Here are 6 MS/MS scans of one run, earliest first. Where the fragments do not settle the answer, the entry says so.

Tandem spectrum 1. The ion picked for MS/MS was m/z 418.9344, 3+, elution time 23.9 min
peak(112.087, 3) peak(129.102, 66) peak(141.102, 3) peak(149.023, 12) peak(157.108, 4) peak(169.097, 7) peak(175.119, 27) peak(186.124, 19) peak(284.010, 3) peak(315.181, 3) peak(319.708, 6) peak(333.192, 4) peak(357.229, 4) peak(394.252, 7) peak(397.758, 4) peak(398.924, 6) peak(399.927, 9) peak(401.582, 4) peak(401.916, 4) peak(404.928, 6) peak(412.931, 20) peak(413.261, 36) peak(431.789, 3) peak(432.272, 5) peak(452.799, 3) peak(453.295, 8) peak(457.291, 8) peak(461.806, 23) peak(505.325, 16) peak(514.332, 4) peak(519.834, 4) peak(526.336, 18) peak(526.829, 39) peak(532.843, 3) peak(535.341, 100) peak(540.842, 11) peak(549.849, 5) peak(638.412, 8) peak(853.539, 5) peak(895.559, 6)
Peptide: GKFKRPPLRR
Conf.: confident
Calculated monoisotopic mass: 1253.7833 Da; Explained intensity: 65%; Measured neutral mass: 1253.781 Da
Assignments:
112.09 → R-NH3 immonium
157.11 → y1-H2O
169.10 → b2-NH3
175.12 → y1
186.12 → b2
315.18 → b3-H2O
319.71 → y5++
333.19 → b3
357.23 → y8+++
397.76 → y6++
399.93 → y9+++
412.93 → p-H2O+++
413.26 → p-NH3+++
432.27 → int. FKR
453.30 → y7-NH3++
461.81 → y7++
526.83 → y8-NH3++
535.34 → y8++
540.84 → b9++
638.41 → y5

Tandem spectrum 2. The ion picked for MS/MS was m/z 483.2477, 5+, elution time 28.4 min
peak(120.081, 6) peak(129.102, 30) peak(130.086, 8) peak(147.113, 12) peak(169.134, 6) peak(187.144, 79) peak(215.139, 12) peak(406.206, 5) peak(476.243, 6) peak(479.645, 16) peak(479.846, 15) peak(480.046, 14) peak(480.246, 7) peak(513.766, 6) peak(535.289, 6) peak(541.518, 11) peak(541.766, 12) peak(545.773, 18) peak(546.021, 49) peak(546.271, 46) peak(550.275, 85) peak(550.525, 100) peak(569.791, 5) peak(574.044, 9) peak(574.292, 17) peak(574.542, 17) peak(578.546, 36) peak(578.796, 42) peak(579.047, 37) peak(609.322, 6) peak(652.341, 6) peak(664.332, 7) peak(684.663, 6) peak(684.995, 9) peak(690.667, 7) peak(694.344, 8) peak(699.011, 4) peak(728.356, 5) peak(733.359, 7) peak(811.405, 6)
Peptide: TLNEEKRKEEESKFEEMKK
Conf.: probable
Calculated monoisotopic mass: 2411.2002 Da; Explained intensity: 32%; Measured neutral mass: 2411.202 Da
Assignments:
120.08 → F immonium
129.10 → y1-H2O
130.09 → y1-NH3
147.11 → y1
187.14 → a2
215.14 → b2
406.21 → y6++
479.65 → p-H2O^5
479.85 → p-NH3^5
480.05 → p-NH3^5 isotope
480.25 → p-NH3^5 2nd isotope
513.77 → y8++
535.29 → y4
609.32 → y14+++
652.34 → y15+++
664.33 → y5
728.36 → b12-H2O++
733.36 → y17+++
811.41 → y6

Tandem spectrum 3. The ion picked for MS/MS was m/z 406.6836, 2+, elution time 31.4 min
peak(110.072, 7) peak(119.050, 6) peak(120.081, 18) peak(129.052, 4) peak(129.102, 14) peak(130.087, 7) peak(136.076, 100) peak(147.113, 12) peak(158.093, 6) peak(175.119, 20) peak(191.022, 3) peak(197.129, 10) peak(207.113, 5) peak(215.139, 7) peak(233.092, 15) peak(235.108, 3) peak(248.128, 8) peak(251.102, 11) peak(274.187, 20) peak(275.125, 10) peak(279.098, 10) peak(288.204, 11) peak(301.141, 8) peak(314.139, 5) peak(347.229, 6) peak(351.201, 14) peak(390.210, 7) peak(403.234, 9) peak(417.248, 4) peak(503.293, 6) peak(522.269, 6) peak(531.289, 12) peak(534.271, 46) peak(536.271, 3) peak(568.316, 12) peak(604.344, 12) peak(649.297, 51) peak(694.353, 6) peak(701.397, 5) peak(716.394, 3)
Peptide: YDMEVR
Conf.: confident
Calculated monoisotopic mass: 811.3534 Da; Explained intensity: 53%; Measured neutral mass: 811.353 Da
Assignments:
136.08 → Y immonium
158.09 → y1-NH3
175.12 → y1
251.10 → a2
274.19 → y2
279.10 → b2
403.23 → y3
534.27 → y4
649.30 → y5

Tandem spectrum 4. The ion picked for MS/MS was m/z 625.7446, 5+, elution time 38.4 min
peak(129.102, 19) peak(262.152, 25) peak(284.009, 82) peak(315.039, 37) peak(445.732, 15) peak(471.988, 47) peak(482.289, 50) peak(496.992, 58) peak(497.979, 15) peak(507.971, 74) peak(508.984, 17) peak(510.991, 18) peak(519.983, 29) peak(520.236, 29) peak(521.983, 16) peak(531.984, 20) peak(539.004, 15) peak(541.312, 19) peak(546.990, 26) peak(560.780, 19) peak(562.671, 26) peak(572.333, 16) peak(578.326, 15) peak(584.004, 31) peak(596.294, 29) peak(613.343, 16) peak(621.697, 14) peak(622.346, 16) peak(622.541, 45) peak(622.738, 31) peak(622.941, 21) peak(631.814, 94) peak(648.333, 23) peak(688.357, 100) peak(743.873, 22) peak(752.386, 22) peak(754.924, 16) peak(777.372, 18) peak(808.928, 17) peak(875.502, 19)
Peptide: AITARRQHLKSVM(ox)LQIAATELEKEESR
Conf.: probable
Calculated monoisotopic mass: 3123.6823 Da; Explained intensity: 52%; Measured neutral mass: 3123.687 Da
Assignments:
262.15 → y2
445.73 → y7++
520.24 → y4
541.31 → b14+++
560.78 → y9++
578.33 → int. RRQH
584.00 → b15+++
596.29 → y10++
621.70 → b16+++
622.35 → p-NH3^5
622.54 → p-NH3^5 isotope
622.74 → p-NH3^5 2nd isotope
622.94 → p-NH3^5 3rd isotope
631.81 → y11++
648.33 → y5
688.36 → y12++
743.87 → y13-NH3++
752.39 → y13++
754.92 → b13++
777.37 → y6
808.93 → y14++
875.50 → b15++

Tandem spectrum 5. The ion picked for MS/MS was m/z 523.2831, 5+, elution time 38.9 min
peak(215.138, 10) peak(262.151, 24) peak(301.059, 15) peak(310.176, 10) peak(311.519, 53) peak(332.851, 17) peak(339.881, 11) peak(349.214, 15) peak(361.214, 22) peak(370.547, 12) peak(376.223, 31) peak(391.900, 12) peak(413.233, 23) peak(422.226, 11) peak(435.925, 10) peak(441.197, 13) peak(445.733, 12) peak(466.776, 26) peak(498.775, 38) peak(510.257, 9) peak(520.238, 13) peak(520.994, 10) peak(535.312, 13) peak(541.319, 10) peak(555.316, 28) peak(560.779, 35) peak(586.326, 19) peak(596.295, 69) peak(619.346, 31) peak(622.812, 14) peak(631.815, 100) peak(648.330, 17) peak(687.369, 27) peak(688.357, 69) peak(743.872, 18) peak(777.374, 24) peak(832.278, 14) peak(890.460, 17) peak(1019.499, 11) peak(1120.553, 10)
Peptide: RQHLKSVM(ox)LQIAATELEKEESR
Conf.: confident
Calculated monoisotopic mass: 2611.3752 Da; Explained intensity: 67%; Measured neutral mass: 2611.379 Da
Assignments:
262.15 → y2
332.85 → b8+++
370.55 → b9+++
413.23 → b10+++
422.23 → b3
445.73 → y7++
498.78 → b8++
510.26 → y8++
520.24 → y4
535.31 → b4
555.32 → b9++
560.78 → y9++
596.30 → y10++
619.35 → b10++
622.81 → y11-H2O++
631.82 → y11++
648.33 → y5
688.36 → y12++
743.87 → y13-NH3++
777.37 → y6
890.46 → y7
1019.50 → y8
1120.55 → y9

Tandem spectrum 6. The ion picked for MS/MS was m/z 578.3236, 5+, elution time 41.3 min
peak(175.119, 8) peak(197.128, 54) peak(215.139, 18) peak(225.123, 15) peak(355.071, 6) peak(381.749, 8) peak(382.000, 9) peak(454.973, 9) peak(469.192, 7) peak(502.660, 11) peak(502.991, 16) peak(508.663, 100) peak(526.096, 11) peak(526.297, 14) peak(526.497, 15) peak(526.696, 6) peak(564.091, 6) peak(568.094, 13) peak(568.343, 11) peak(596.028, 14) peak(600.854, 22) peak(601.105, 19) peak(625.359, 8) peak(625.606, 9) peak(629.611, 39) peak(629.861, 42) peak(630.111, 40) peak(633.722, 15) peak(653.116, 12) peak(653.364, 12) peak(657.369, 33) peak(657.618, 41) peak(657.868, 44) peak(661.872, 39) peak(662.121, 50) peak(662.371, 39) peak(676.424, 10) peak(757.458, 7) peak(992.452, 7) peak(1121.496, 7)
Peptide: ELEDMNQKLFDLRGKFKRPPLRR picked at isotope +1
Conf.: possible
Measured neutral mass: 2886.582 Da (M+1 peak)
Assignments:
175.12 → y1
215.14 → a2
225.12 → b2-H2O
469.19 → b4-H2O
508.66 → y12+++
596.03 → y14+++
633.72 → y15+++
676.42 → y16+++

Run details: Organism of origin: Homo sapiens. Proteins were cut into peptides with trypsin. Dissociation method: HCD.